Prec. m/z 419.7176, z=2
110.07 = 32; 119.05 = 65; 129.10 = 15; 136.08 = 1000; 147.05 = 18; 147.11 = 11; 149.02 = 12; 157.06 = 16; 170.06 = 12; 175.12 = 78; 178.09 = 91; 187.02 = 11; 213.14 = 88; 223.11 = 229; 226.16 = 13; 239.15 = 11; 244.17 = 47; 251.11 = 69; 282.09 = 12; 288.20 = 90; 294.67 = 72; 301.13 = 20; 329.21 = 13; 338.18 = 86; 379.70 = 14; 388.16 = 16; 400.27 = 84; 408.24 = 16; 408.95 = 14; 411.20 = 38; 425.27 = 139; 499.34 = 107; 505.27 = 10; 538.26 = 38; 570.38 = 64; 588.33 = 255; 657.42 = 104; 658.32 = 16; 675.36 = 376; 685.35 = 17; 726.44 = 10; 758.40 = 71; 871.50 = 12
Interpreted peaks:
- 110.07: Imm-H
- 136.08: Imm-Y
- 175.12: y1+
- 223.11: a2+
- 251.11: b2+
- 288.20: y2+
- 294.67: y4++
- 301.13: int. YH
- 338.18: y5++
- 388.16: int. SYH
- 408.24: y3-NH3+
- 411.20: prec-NH3++
- 425.27: y3+
- 588.33: y4+
- 675.36: y5+
Top candidate: YSYHLR, 98%
PTMs: none
Elemental formula: C39H55N11O10
Monoisotopic mass: 837.4133 Da
Intensity explained: 72%
From protein: E3 ubiquitin-protein ligase TRIM32 (TRIM32, Q13049)
Position in protein: 643-648
Protein's organism: Homo sapiens

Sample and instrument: Sample origin: Homo sapiens. Acquired with HCD fragmentation.